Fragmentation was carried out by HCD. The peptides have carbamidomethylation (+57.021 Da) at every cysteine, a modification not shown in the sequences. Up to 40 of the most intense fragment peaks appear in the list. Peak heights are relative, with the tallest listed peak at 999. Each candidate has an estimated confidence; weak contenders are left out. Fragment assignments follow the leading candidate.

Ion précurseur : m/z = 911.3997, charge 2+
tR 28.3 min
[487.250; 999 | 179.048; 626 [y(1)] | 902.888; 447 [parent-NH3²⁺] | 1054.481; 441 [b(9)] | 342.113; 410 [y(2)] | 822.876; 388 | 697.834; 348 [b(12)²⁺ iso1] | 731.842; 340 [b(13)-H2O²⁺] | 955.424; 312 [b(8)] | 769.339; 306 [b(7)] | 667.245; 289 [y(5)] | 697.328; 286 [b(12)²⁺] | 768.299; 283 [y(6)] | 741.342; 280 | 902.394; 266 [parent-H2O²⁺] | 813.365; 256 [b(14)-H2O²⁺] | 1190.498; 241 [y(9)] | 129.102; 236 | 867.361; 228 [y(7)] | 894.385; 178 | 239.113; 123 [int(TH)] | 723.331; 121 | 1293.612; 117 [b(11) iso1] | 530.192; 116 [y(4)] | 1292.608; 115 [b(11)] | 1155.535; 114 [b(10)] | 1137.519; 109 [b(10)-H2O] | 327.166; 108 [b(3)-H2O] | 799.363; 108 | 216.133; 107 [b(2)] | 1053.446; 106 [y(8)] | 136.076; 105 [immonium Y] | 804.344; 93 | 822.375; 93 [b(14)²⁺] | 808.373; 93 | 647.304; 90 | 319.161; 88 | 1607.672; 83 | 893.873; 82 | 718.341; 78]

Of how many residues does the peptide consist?
The peptide is 15 residues long.

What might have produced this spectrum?
SKEESAHWVTHTSYC (prob. 0.98)

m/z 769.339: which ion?
The m/z 769.339 peak is b(7), meaning the first 7 residues (SKEESAH), charge 1+.